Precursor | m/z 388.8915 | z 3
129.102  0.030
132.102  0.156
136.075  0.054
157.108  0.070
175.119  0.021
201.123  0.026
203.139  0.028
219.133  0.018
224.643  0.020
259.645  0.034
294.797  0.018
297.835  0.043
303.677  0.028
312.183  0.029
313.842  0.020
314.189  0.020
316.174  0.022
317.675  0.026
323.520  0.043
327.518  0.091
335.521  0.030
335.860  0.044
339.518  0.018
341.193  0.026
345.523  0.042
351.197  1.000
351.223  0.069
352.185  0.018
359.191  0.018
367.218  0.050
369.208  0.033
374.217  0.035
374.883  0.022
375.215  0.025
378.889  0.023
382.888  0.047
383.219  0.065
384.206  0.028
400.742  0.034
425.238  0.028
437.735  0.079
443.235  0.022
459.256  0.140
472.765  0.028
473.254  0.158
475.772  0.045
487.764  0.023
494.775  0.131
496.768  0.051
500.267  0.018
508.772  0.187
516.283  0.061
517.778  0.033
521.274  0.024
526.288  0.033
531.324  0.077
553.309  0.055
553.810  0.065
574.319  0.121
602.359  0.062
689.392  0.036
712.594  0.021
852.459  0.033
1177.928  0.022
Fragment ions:
mz,ion
132.102,y1 +L
203.139,y2 +A
531.324,y5 +TRA
602.359,y6 +A
689.392,y7 +S
852.459,y8 +Y
157.108,b2++ +RR
317.675,b5++ +YSA
359.191,b6-H2O++
437.735,b7-NH3++
472.765,b8-H2O++
473.254,b8-NH3++
508.772,b9-NH3++
382.888,precursor-H2O+++
383.219,precursor-NH3+++
136.075,imm. Y
Top candidate: RRYSATRAAL, probability 0.99
Mods: none
Calculated mass: 1163.6523 Da
Precursor error: +0.3 ppm
From protein: Nesprin-3 (SYNE3, Q6ZMZ3)
Observed mass: 1163.653 Da
Stretches of unproven order: T6-A8

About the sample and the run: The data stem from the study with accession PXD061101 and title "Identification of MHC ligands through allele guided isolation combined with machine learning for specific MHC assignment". The sample comes from Homo sapiens. Conditions of this sample: strain: LP-1; material: cell line MHC class I immunopeptides; extract: sequential acetonitrile elution (mix). The spectra come from peptides that were not subjected to protease digestion. These are HCD spectra acquired on Q Exactive.